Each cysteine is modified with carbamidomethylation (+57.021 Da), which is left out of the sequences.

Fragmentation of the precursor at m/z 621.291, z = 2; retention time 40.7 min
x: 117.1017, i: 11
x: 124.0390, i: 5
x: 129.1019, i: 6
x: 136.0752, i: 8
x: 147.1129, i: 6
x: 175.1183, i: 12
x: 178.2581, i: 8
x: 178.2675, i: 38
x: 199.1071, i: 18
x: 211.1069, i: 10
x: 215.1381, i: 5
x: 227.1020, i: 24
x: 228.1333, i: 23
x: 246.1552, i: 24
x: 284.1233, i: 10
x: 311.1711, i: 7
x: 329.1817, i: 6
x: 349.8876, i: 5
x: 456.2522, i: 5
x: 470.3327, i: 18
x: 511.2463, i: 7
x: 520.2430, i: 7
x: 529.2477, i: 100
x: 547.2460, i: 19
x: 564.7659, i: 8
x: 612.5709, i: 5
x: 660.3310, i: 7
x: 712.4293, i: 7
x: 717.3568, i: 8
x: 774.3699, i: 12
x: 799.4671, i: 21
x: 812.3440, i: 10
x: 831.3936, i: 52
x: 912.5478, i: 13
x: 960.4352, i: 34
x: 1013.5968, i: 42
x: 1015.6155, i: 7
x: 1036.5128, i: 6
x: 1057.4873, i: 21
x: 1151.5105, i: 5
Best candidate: [+42.0106]-AAPEGGGLGEDAR
Estimated confidence: 0.99
Other candidates: -
Modifications: acetylation on the N-terminus
Intensity explained: 61%
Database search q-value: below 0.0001
Order taken from the database: G9-D11
Peak assignments: 175.1183 = y1, 199.1071 = internal PE-CO, 227.1020 = internal PE, 228.1333 = internal GGL, 246.1552 = y2, 284.1233 = internal PEG, 511.2463 = internal PEGGGL, 520.2430 = y11-H2O^2, 529.2477 = y11^2, 547.2460 = y5, 564.7659 = y12^2, 660.3310 = y6, 717.3568 = y7, 774.3699 = y8, 831.3936 = y9, 960.4352 = y10, 1057.4873 = y11

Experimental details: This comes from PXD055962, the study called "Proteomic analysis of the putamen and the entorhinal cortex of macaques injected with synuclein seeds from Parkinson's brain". Experimental condition: organism: Papio (baboon). Digestion was done with trypsin. Fragmentation: HCD; instrument: Orbitrap Fusion Lumos.